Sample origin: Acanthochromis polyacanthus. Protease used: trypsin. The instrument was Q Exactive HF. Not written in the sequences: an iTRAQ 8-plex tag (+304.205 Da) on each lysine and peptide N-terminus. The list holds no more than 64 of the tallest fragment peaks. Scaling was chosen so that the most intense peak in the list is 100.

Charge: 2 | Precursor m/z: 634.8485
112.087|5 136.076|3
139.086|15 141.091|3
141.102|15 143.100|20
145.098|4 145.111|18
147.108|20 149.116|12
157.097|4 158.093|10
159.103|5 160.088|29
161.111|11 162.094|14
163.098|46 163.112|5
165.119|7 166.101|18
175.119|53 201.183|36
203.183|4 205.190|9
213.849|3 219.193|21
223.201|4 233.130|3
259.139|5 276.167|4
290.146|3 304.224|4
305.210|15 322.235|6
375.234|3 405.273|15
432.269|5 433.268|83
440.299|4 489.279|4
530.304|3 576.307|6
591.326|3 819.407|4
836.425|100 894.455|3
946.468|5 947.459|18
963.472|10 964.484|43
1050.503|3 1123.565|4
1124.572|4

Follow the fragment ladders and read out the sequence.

Precursor m/z 634.8485, charge 2+, neutral mass 1267.682 Da.

y series, read from the C-terminus, starting from water plus a proton (19.018):
y1 175.119: +156.101 = R
y2 276.167: +101.048 = T
y3 375.234: +99.067 = V
y4 489.279: +114.045 = N
y5 576.307: +87.028 = S
y7 836.425: +260.118 = perhaps L/I + M(+15.99), or P + Y (order unknown)
The last y ion falls 432.26 short of MH+, which corresponds to Q with the terminal +304.21

b ladder, read from the N-terminal end, beginning with a proton (1.007):
b1 433.268: +432.261 = Q with the terminal +304.21
b 894.455: +461.187 = an open gap
Mass difference, last b ion to MH+ minus H2O: 356.22 = an open gap

Reading, N- to C-terminus: Q(260.118 Da)SNVTR (unresolved stretches are given as masses).

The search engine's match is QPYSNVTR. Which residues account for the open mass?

260.118 Da is PY, whose residues add up to 260.116.
Calculated mass 1267.683 Da; observed 1267.682 Da.

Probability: 0.99
Peak identities:
- y1 +R, 175.119
- y2 +T, 276.167
- y3 +V, 375.234
- y4 +N, 489.279
- y5 +S, 576.307
- y7 +PY, 836.425
- b1 +Q, 433.268
- b5, 894.455
- y1-NH3, 158.093
- y2-NH3, 259.139
- y7-NH3, 819.407
- a1, 405.273
- immonium R-NH3, 112.087
- immonium Y, 136.076
- whole tag, 305.210